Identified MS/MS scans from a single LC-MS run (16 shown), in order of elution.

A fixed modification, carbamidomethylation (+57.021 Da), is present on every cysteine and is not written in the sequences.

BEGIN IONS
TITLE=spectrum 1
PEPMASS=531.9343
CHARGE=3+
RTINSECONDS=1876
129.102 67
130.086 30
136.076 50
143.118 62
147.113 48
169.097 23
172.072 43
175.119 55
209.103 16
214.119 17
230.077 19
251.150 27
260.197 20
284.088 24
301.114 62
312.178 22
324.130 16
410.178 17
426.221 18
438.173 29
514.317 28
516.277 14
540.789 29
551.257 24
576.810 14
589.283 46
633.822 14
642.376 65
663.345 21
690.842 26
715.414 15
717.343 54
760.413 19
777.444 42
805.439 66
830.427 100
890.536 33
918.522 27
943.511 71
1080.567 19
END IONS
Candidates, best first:
1. (+43.01)-AVNDAHLLQYNHR (confident)
Peak assignments: imm. Y (136.08); y1 (175.12); b2 (214.12); internal NDA (301.11); y2 (312.18); internal DAH (324.13); y3 (426.22); internal NDAH (438.17); y8^2 (540.79); y4 (589.28); y10^2 (633.82); y11^2 (690.84); y5 (717.34); y6 (830.43); y7 (943.51); y8 (1080.57)

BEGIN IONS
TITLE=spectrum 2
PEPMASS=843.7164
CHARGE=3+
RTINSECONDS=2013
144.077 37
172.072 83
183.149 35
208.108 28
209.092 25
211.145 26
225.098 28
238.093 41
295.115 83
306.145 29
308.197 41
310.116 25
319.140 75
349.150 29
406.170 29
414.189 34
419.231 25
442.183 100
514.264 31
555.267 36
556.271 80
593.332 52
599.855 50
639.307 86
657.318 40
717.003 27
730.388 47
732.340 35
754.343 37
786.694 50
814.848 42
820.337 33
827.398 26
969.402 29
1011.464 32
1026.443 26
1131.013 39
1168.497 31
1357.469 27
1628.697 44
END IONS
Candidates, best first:
1. (+43.01)-QPPLLGDHPAEYGGPHGGYHSHY (probable)
Peak assignments: a1 (144.08); b1 (172.07); internal PPL (308.20); internal GDH (310.12); y2 (319.14); b3-17 (349.15); y3 (406.17); internal PPLLGD (593.33); y21^3 (754.34); y22^3 (786.69); y15^2 (814.85); y7 (820.34); y18^2 (969.40); y21^2 (1131.01); y11 (1168.50); y15 (1628.70)

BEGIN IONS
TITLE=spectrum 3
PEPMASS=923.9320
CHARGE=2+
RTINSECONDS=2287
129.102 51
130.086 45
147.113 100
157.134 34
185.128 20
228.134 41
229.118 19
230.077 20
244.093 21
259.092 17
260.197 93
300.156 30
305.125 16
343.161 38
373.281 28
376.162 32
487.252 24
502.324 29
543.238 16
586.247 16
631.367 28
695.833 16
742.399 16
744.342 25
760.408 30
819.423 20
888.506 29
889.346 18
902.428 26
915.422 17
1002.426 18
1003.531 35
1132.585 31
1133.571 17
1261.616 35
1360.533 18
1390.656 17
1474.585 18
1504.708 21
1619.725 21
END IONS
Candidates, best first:
1. (+43.01)-ALDNEEEDKEEEIIK (confident)
Peak assignments: y1-18 (129.10); y1-17 (130.09); y1 (147.11); b2 (228.13); internal LD (229.12); internal DN (230.08); internal NE (244.09); internal EE (259.09); y2 (260.20); b3 (343.16); y3 (373.28); y4 (502.32); b5 (586.25); y5 (631.37); y11^2 (695.83); y6-18 (742.40); y12-17^2 (744.34); y6 (760.41); y7 (888.51); prec-17^2 (915.42); y8 (1003.53); y10 (1261.62); y11 (1390.66); b12 (1474.59); y12 (1504.71); y13 (1619.73)

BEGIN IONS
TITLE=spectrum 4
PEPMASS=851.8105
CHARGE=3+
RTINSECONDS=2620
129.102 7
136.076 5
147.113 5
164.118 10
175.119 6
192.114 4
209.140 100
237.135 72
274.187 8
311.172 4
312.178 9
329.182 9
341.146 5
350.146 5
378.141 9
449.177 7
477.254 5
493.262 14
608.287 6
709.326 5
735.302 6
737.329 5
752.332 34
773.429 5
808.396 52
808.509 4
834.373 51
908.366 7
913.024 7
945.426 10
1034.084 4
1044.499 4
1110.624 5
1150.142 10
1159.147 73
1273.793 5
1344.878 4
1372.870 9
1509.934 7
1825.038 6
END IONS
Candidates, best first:
1. HVPTLQVLRPGLVVVHAEDGTTSK (probable)
Peak assignments: y1-18 (129.10); y1 (147.11); a2 (209.14); b2 (237.14); y5 (493.26); y6 (608.29); y7 (737.33); y9 (945.43); y10 (1044.50); y21^2 (1110.62); y22-18^2 (1150.14); y22^2 (1159.15); b14 (1509.93)

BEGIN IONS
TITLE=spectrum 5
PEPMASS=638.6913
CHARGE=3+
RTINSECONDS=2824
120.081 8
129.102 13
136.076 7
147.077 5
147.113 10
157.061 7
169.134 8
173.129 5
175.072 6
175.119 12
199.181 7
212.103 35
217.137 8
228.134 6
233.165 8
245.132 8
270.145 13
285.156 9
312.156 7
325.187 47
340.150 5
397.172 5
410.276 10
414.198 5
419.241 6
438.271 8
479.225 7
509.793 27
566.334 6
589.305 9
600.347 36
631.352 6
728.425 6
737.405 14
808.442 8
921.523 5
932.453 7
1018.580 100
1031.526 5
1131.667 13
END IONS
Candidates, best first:
1. SSLGNPNLLPLAHPSLQR (confident)
Peak assignments: a2 (147.08); b2-18 (157.06); b2 (175.07); y1 (175.12); internal NP (212.10); internal NL (228.13); b3-18 (270.15); internal LGN (285.16); internal PNL (325.19); internal PLAH (419.24); internal PNLL (438.27); y9^2 (509.79); y10^2 (566.33); y5 (600.35); y13^2 (728.43); y6 (737.41); y7 (808.44); y8 (921.52); y9 (1018.58); y10 (1131.67)

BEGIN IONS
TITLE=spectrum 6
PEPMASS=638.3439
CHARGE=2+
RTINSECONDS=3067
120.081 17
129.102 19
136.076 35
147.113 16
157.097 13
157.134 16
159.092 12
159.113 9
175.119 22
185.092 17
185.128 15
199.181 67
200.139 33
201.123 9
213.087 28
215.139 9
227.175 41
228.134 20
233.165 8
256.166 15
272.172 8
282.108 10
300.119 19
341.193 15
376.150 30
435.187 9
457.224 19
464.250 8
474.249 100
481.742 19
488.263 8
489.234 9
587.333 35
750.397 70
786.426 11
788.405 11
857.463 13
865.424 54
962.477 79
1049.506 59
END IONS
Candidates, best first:
1. LLSPDYLPAMR (confident)
Peak assignments: imm. Y (136.08); internal SP-28 (157.10); y1 (175.12); internal SP (185.09); a2 (199.18); internal LS (201.12); internal PD (213.09); b2 (227.18); internal SPD-18 (282.11); internal SPD (300.12); internal PDY (376.15); y4-17 (457.22); y4 (474.25); y8^2 (481.74); internal PDYL (489.23); y5 (587.33); y6 (750.40); y7 (865.42); y8 (962.48); y9 (1049.51)

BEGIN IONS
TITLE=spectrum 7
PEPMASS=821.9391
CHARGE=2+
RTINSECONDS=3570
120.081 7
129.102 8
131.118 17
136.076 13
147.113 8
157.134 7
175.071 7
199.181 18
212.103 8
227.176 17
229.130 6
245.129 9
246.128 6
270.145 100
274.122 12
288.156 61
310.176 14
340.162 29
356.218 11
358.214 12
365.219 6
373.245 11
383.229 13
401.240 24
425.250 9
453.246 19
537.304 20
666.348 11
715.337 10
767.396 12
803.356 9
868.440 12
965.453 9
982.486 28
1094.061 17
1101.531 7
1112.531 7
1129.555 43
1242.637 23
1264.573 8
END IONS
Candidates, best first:
1. SSLLLFNTTENLYK (confident)
Peak assignments: imm. F (120.08); y1-18 (129.10); imm. Y (136.08); y1 (147.11); b2 (175.07); internal LL-28 (199.18); internal LL (227.18); b3-18 (270.15); b3 (288.16); y2 (310.18); a4 (373.25); b4-18 (383.23); b4 (401.24); y4 (537.30); y5 (666.35); y6 (767.40); y7 (868.44); y8-17 (965.45); y8 (982.49); y9-17 (1112.53); y9 (1129.56); y10 (1242.64)

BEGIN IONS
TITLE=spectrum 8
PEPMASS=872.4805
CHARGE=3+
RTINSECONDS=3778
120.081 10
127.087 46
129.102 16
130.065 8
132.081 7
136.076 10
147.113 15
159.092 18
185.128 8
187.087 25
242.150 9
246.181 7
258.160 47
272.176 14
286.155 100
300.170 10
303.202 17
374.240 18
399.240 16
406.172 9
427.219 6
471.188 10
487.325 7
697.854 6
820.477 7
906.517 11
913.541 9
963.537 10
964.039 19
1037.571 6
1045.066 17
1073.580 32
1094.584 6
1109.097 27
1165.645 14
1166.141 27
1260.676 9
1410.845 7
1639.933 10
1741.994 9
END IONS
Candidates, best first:
1. VWLAGYNATTQEIVRPSELLAGVK (confident)
Peak assignments: y1-18 (129.10); imm. Y (136.08); y1 (147.11); imm. W (159.09); internal LA (185.13); internal LAG (242.15); y2 (246.18); a2 (258.16); internal WL-28 (272.18); b2 (286.16); internal WL (300.17); y3 (303.20); y4 (374.24); b3 (399.24); internal AGYN (406.17); internal PSEL (427.22); y5 (487.33); y15^2 (820.48); y17^2 (906.52); y9 (913.54); y18^2 (963.54); y18^2 iso1 (964.04); y19^2 (1045.07); y20^2 (1073.58); y21^2 (1109.10); y22^2 (1165.65); y22^2 iso1 (1166.14); y13 (1410.85); y15 (1639.93)

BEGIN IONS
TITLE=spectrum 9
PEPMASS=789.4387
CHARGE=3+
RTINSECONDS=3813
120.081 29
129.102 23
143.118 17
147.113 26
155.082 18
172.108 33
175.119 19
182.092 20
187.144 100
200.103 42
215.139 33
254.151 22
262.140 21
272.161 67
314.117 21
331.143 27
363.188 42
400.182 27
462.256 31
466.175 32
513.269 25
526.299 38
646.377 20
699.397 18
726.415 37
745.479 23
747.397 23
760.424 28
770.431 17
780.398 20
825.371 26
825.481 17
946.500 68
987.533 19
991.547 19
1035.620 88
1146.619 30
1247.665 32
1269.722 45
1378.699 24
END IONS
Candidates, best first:
1. TLGLAEPSTNISFPLVTVHLEK (probable)
Peak assignments: imm. F (120.08); y1-18 (129.10); y1 (147.11); a2 (187.14); b2 (215.14); b3-18 (254.15); b3 (272.16); internal PSTN (400.18); internal PSTNI (513.27); y4 (526.30); y6 (726.42); y7 (825.48); y9 (1035.62); y11 (1269.72)

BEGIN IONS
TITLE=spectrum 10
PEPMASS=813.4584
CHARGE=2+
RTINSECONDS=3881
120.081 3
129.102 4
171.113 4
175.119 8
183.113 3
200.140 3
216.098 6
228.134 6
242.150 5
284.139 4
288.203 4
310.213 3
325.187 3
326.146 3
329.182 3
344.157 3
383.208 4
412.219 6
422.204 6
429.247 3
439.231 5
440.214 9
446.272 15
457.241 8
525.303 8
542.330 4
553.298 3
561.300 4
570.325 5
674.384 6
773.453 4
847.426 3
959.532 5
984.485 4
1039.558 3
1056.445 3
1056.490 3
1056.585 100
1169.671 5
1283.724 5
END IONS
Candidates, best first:
1. LGATNIPWVLDSAIR (confident)
Peak assignments: b2 (171.11); y1 (175.12); internal NI-28 (200.14); internal TN (216.10); internal NI (228.13); b3 (242.15); internal PW (284.14); y2 (288.20); b4-18 (325.19); internal TNI (329.18); internal GATN (344.16); internal PWV (383.21); y4-17 (429.25); b5-18 (439.23); b5-17 (440.21); y4 (446.27); b5 (457.24); a6 (542.33); b6-17 (553.30); y5 (561.30); b6 (570.33); y6 (674.38); y7 (773.45); y8 (959.53); y9-17 (1039.56); y9 (1056.59); y10 (1169.67)

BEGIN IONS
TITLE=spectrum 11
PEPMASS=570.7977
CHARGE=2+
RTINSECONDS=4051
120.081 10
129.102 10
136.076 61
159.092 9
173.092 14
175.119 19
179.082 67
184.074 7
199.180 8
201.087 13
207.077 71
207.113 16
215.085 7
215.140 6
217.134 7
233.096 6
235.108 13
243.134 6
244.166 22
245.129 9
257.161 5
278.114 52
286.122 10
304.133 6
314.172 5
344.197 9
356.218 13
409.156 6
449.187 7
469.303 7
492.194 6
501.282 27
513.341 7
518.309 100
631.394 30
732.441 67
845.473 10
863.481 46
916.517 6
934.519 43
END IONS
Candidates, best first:
1. (+43.01)-YAMTIPFVR (confident)
Peak assignments: imm. F (120.08); imm. Y (136.08); y1 (175.12); a1 (179.08); b1 (207.08); internal MT-18 (215.09); internal TI (215.14); internal PF-28 (217.13); internal MT (233.10); internal PF (245.13); y2-17 (257.16); b2 (278.11); internal AMT-18 (286.12); internal AMT (304.13); internal PFV (344.20); b3 (409.16); b4-18 (492.19); y4-17 (501.28); y4 (518.31); y5 (631.39); y6 (732.44); y7-18 (845.47); y7 (863.48); y8-18 (916.52); y8 (934.52)

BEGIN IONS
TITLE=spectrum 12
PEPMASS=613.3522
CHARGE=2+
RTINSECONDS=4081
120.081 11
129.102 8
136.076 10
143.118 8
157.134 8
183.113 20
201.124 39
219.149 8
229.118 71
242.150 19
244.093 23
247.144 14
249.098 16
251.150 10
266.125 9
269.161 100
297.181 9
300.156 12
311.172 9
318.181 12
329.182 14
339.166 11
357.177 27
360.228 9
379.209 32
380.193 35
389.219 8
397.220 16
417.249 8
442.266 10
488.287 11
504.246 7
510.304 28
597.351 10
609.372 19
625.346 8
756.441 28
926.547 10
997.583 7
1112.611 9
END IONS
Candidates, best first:
1. LDAGLFVLQHI (confident)
Peak assignments: imm. F (120.08); a2 (201.12); internal FV-28 (219.15); b2 (229.12); internal LQ (242.15); internal DAG (244.09); internal FV (247.14); y2-18 (251.15); internal QH (266.13); y2 (269.16); b3 (300.16); internal GLF (318.18); a4 (329.18); b4-18 (339.17); b4 (357.18); internal LFV (360.23); y3-18 (379.21); y3-17 (380.19); internal AGLF (389.22); y3 (397.22); internal GLFV (417.25); internal FVLQ (488.29); y4 (510.30); y5 (609.37); y6 (756.44); y8 (926.55); y9 (997.58); y10 (1112.61)

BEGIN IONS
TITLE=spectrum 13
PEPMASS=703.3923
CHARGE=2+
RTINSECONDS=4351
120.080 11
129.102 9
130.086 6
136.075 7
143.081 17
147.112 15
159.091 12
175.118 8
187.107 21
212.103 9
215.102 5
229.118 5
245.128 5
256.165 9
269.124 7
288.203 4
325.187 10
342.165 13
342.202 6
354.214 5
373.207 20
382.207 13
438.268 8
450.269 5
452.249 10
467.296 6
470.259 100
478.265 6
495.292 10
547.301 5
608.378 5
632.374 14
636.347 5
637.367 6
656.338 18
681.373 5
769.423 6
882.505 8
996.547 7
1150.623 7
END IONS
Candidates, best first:
1. (+43.01)-VLGPNLLWPPEK (probable)
Peak assignments: y1-18 (129.10); y1-17 (130.09); b1 (143.08); y1 (147.11); imm. W (159.09); internal PN (212.10); b2 (256.17); internal GPN (269.12); internal PNL (325.19); y3 (373.21); internal LGPN (382.21); internal PNLL (438.27); y4-18 (452.25); y4 (470.26); y9^2 (547.30); b6 (637.37); y5 (656.34); y6 (769.42); y7 (882.51); y8 (996.55); y10 (1150.62)

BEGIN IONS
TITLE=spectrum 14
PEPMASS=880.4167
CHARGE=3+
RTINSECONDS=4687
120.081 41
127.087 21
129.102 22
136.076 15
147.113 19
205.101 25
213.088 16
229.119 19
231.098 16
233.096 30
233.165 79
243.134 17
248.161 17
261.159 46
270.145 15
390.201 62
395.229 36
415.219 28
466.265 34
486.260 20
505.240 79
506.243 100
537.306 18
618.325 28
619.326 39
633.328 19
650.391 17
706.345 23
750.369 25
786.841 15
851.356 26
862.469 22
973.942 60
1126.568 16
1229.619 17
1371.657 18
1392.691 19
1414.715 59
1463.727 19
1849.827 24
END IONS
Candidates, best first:
1. FIEVFGPPCEAYALMAHAMEEVK (probable)
Peak assignments: imm. F (120.08); y1-18 (129.10); imm. Y (136.08); y1 (147.11); a2 (233.17); b2 (261.16); b3 (390.20); y4-18 (486.26); b5-18 (618.33); y6 (706.35); y17^2 (973.94); y11 (1229.62); y12 (1392.69); y13 (1463.73); y16 (1849.83)

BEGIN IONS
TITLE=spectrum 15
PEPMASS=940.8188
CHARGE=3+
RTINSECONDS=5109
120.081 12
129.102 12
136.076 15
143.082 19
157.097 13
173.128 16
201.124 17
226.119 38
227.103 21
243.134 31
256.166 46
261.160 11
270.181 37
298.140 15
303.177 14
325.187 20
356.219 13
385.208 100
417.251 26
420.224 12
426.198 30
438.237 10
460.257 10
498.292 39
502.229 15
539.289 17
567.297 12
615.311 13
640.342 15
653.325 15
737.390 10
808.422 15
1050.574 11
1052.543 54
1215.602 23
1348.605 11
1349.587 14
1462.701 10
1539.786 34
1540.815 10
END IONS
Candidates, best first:
1. (+43.01)-VLELMNPEAQLPQVYPFAADLYQK (probable)
Peak assignments: imm. F (120.08); y1-18 (129.10); imm. Y (136.08); b1 (143.08); internal PQ (226.12); internal PE (227.10); internal LE (243.13); b2 (256.17); internal PEA (298.14); internal PQV (325.19); internal LEL (356.22); b3 (385.21); y3-18 (420.22); internal PEAQ (426.20); y3 (438.24); b4 (498.29); internal PFAAD (502.23); internal PFAADL (615.31); y6 (737.39); y7 (808.42); y9 (1052.54); y10 (1215.60); y13 (1539.79)

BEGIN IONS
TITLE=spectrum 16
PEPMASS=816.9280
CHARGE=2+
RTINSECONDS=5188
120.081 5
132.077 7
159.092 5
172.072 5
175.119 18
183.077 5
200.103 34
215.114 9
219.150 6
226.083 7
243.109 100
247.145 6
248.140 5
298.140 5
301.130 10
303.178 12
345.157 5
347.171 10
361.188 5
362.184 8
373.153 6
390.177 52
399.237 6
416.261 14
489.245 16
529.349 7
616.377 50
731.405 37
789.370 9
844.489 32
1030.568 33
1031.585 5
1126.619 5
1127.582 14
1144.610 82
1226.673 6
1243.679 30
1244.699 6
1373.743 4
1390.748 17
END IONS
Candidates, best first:
1. (+43.01)-AQFVNWIDSIIQR (confident)
Peak assignments: imm. F (120.08); imm. W (159.09); y1 (175.12); a2 (215.11); internal FV-28 (219.15); b2-17 (226.08); b2 (243.11); internal FV (247.15); internal NW (301.13); y2 (303.18); internal FVN (361.19); a3 (362.18); b3-17 (373.15); b3 (390.18); y3-17 (399.24); y3 (416.26); b4 (489.25); y4 (529.35); y5 (616.38); y6 (731.41); b6 (789.37); y7 (844.49); y8 (1030.57); y9-17 (1127.58); y9 (1144.61); y10 (1243.68); y11 (1390.75)

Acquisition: The biological material was derived from Homo sapiens. Sample details: clinical group: histologically normal; time: adult; material: monocytes; extract: basic reversed-phase peptide fractionation; method: basic reversed-phase fractionation, LTQ Orbitrap Elite; fraction: 05. Fragmented using HCD.